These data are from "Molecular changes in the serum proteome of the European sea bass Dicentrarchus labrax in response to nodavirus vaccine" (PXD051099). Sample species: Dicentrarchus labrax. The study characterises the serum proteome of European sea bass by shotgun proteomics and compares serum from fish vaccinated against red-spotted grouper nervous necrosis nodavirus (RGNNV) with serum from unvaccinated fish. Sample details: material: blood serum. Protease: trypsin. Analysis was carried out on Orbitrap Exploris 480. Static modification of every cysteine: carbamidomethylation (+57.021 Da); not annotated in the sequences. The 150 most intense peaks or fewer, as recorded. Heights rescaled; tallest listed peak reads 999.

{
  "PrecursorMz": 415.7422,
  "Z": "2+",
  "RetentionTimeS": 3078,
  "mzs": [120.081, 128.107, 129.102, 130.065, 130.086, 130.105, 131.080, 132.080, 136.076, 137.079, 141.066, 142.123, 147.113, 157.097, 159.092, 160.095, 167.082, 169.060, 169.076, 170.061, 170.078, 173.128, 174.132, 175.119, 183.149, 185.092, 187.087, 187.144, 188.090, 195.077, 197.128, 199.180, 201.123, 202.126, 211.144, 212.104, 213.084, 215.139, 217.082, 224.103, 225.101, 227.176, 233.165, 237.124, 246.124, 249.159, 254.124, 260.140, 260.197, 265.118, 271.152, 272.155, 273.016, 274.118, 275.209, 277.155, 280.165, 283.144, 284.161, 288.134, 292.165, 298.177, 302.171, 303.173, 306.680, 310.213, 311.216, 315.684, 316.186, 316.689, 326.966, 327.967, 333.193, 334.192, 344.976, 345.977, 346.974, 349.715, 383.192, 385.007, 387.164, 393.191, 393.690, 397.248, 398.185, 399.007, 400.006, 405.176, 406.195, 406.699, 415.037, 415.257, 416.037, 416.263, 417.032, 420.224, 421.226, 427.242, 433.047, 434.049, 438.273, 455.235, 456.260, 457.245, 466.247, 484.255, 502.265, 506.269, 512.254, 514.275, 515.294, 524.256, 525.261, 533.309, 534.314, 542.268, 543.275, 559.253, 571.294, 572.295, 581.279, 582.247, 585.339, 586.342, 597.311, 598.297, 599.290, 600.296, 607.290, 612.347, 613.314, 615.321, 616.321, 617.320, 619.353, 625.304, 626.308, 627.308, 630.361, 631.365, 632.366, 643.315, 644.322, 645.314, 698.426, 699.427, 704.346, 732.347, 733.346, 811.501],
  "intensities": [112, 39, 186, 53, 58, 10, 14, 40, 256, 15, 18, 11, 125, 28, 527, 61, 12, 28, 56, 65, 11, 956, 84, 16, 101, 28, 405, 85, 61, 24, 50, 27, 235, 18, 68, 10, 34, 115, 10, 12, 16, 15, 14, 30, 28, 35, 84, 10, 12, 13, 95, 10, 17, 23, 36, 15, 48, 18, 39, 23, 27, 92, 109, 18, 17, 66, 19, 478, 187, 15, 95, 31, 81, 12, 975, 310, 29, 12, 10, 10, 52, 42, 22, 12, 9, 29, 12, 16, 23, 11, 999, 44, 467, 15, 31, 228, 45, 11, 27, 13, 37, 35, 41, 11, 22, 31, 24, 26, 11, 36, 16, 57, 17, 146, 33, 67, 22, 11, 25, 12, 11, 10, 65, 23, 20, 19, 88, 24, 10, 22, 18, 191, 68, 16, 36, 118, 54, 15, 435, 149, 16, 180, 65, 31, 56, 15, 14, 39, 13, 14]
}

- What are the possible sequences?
  SIPLSWK
Chance of being right: 0.95
Lower-ranked matches: nothing close

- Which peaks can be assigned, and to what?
  147.113: y(1)
333.193: y(2)
420.224: y(3)
533.309: y(4)
630.361: y(5)
315.684: y(5)^2+
201.123: b(2)
298.177: b(3)
129.102: y(1)-H2O
130.086: y(1)-NH3
515.294: y(4)-H2O
612.347: y(5)-H2O
306.680: y(5)-H2O^2+
280.165: b(3)-H2O
173.128: a(2)
484.255: internal PLSW
159.092: Imm-W
130.105: y(1)-H2O isotope
160.095: Imm-W isotope
174.132: a(2) isotope
202.126: b(2) isotope
316.186: y(5)^2+ isotope
316.689: y(5)^2+ 2nd isotope
421.226: y(3) isotope
534.314: y(4) isotope
631.365: y(5) isotope
632.366: y(5) 2nd isotope